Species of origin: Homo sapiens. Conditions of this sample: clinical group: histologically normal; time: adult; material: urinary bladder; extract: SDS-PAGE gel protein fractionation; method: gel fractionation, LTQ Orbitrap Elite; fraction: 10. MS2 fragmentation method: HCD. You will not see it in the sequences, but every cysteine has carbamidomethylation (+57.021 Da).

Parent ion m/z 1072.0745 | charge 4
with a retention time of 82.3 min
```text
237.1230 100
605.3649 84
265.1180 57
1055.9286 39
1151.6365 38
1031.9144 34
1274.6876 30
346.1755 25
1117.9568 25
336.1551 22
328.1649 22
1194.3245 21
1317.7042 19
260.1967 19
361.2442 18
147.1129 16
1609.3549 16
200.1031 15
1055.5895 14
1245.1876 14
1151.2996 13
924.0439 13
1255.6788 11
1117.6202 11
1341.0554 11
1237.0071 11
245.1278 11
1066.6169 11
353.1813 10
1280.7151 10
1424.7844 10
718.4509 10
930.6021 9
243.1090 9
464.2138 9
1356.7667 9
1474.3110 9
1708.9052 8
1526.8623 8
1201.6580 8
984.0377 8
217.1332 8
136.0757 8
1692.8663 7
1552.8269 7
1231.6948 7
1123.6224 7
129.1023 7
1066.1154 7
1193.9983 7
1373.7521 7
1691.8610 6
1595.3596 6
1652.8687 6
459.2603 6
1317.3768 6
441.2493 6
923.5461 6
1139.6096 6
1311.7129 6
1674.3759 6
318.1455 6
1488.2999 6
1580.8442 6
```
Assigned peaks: 147.1129 y1 +K, 260.1967 y2 +I, 361.2442 y3 +T, 605.3649 y5 +PF, 718.4509 y6 +I, 930.6021 y8 +LV, 923.5461 y16 2+, 1066.1154 y19 2+ +GLD, 1123.6224 y20 2+ +N(deam), 1201.6580 y22 2+ +GV, 1031.9144 y28 3+, 1055.5895 y29 3+ +A, 1117.6202 y30 3+ +W, 1151.2996 y31 3+ +T, 1193.9983 y32 3+ +Q, 1255.6788 y34 3+ +GQ, 1274.6876 y35 3+ +G, 1317.3768 y36 3+ +Q, 1341.0554 y37 3+ +A, 265.1180 b2 +TY, 336.1551 b3 +A, 464.2138 b4 +Q, 129.1023 y1-H2O, 318.1455 b3-H2O, 237.1230 a2, 200.1031 internal-AQ, 217.1332 internal-PF-CO, 243.1090 internal-QGG, 245.1278 internal-PF, 328.1649 internal-PFT-H2O, 346.1755 internal-PFT, 459.2603 internal-IPFT, 136.0757 immonium Y, 924.0439 y16 2+ isotope, 1055.9286 y29 3+ isotope, 1066.6169 y19 2+ isotope, 1117.9568 y30 3+ isotope, 1151.6365 y31 3+ isotope, 1194.3245 y32 3+ isotope, 1317.7042 y36 3+ isotope
Interpretation: TYAQGGQQTWAPERPLVGVN(deam)GLDVTSLRPFDLVIPFTIK - 95%
Modified residues: deamidation on N20 | Precursor mass error: +2.5 ppm | Intensity explained: 80% | Protein match: Filamin-A (FLNA, P21333) | Location: 1762-1800 | Protein's organism: Homo sapiens